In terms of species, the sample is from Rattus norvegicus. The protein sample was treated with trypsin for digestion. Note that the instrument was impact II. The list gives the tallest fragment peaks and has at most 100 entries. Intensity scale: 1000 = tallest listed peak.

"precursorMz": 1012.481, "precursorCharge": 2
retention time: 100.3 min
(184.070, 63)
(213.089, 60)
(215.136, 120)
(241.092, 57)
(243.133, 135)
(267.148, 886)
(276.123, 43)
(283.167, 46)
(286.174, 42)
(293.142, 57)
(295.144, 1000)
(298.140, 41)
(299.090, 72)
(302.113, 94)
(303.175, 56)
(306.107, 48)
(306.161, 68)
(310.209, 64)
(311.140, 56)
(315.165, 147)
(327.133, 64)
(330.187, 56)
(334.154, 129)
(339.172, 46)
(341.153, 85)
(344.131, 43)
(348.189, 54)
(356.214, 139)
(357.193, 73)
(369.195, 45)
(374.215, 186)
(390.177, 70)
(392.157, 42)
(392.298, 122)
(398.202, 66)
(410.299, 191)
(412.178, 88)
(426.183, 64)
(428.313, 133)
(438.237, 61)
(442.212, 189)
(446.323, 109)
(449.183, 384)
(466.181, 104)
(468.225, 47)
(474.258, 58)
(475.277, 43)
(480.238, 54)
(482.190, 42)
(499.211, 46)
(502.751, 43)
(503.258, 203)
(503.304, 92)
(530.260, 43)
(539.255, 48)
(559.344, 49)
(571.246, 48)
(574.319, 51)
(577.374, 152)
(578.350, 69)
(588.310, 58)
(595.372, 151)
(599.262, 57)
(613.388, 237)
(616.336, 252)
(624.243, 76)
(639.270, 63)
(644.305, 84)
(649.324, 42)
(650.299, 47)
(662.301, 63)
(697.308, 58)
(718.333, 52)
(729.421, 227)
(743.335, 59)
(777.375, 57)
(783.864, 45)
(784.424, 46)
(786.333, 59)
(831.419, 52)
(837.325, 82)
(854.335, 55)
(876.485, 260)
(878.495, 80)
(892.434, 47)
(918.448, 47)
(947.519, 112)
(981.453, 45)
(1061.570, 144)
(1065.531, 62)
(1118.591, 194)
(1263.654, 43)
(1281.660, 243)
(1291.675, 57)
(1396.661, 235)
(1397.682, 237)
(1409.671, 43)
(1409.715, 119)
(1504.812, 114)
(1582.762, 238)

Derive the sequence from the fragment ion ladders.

Precursor: m/z 1012.481; charge: 2+; neutral mass: 2022.947 Da.

From a start of water plus a proton (19.018), the y ions read from the C-terminal end:
y2 303.175: +284.157 = a gap that may be Q + R (this step gives no order)
y3 374.215: +71.040 = A
y4 503.258: +129.043 = E
y5 616.336: +113.078 = L/I
y6 729.421: +113.085 = L/I
y7 876.485: +147.064 = F
y8 947.519: +71.034 = A
y9 1061.570: +114.051 = N
y10 1118.591: +57.021 = G
y11 1281.660: +163.069 = Y
y13 1582.762: +301.102 = a gap that may be D + W (this step gives no order)
Beyond the last y ion, up to the whole peptide (MH+): 441.19 = a gap of unknown composition

From the N-terminus, the b series, with one proton (1.007) as its origin:
b2 295.144: +294.137 = perhaps F + F
b3 442.212: +147.068 = F

The steps fix [gap 294.137]F[gap 301.102]YGNAFLLEA[gap 284.157], where a mass stands for residues that they leave open. L stands for leucine or isoleucine, which have the same mass.

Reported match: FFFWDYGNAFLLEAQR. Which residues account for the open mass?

The gap of 294.137 is FF, calculated 294.137.
The gap of 301.102 is WD, calculated 301.106.
The gap of 284.157 is QR, calculated 284.160.
Peptide mass: 2022.963 Da (calculated).

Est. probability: 99%
Fragment ions: 267.148 a2 | 295.144 b2 | 302.113 int(WD) | 303.175 y2 | 306.161 int(FW-CO) | 334.154 int(FW) | 357.193 y3-NH3 | 374.215 y3 | 390.177 int(GNAF) | 442.212 b3 | 449.183 int(FWD) | 503.258 y4 | 616.336 y5 | 729.421 y6 | 876.485 y7 | 947.519 y8 | 1061.570 y9 | 1118.591 y10 | 1263.654 y11-H2O | 1281.660 y11 | 1396.661 y12 | 1582.762 y13
Further peaks fit a co-eluting peptide: ELLFSVDNSISQSIGGVILFHETLYQK/3 at m/z 1013.19, with 243.133 b2 | 356.214 b3 | 918.448 b8 | 1065.531 y8 | 1504.812 y13